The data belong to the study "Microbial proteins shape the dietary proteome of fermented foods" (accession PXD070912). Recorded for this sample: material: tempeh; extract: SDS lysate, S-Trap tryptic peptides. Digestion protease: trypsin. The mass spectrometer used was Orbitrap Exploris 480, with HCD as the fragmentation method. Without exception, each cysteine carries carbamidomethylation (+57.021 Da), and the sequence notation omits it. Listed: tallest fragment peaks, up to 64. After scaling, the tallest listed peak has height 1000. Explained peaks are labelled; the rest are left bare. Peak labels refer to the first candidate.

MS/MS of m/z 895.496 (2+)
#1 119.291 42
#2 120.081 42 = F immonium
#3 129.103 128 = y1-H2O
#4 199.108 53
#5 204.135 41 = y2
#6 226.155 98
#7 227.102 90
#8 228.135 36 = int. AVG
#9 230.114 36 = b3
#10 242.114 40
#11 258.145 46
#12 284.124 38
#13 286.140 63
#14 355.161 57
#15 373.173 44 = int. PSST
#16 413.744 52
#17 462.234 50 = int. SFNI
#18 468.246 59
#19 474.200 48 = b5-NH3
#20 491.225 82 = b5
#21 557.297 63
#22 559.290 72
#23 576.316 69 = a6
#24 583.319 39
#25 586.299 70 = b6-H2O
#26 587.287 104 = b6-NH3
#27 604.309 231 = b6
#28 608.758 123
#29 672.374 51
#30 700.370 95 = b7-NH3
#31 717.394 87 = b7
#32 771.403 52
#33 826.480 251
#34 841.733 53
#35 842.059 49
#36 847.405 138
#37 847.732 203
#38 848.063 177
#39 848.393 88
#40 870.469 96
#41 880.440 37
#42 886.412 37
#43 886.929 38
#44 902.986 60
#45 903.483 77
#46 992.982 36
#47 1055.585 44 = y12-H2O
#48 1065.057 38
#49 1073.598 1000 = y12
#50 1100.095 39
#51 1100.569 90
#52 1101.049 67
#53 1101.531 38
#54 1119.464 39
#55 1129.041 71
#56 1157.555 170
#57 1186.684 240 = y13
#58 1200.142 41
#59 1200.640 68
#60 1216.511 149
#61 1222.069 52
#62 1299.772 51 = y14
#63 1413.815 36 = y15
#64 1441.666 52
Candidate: AASFNIIPSSTGAAKAVGK [90%]
PTMs: none; Calculated monoisotopic mass: 1788.9734 Da; Intensity explained: 43%; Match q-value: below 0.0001; Observed mass: 1788.977 Da
Likely co-fragmented peptide: SGPEGGNTTLLSEPKPPPCRDLDSC, 3+, precursor 895.42. Ions: b3 242.114, y9 1119.464, y10 1216.511, y12 1441.666